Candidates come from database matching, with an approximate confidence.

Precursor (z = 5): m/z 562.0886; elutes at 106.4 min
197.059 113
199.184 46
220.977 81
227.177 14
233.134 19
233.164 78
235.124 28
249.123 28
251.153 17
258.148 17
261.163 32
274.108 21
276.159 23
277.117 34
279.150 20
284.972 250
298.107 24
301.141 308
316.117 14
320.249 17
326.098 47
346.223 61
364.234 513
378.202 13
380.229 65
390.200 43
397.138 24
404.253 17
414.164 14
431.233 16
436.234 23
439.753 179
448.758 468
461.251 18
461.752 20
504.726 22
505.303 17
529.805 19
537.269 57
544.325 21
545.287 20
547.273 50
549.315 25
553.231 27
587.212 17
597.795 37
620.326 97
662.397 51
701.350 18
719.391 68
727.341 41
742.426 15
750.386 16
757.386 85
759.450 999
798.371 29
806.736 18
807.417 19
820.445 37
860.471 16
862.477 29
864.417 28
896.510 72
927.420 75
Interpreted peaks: 276.159 is y2 +EK; 404.253 is y3 +K; 620.326 is y5 +SE; 719.391 is y6 +V; 820.445 is y7 +T; 461.251 is y8++ +T; 547.273 is y10++ +GD; 597.795 is y11++ +T; 261.163 is b2 +LF; 390.200 is b3 +E; 537.269 is b4 +F; 757.386 is b13++; 258.148 is y2-H2O; 233.164 is a2; 461.752 is y8++ M+1
Shortlist:
  LFEFLEKPHVTGDVTGDTTVSEKEK - 90%
Calculated mass: 2805.4073 Da; Error: -0.2 ppm; Bond coverage: 12 of 24; Observed mass: 2805.407 Da; Order taken from the database: L1-F2, L5-D13, G16-D17, S21-E22, E24-K25

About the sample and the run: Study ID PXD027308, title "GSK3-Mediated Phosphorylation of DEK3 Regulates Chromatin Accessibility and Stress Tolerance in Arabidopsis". This one is from Arabidopsis thaliana. Conditions of this sample: material: seedling nuclei; time: 10 days old; genotype: DEK3 T313A-GFP (phospho-null); treatment: GFP immunoprecipitation; extract: anti-GFP pull-down of cross-linked nuclear extract. Enzyme used for proteolysis: trypsin. Spectra from Q Exactive, fragmentation method HCD.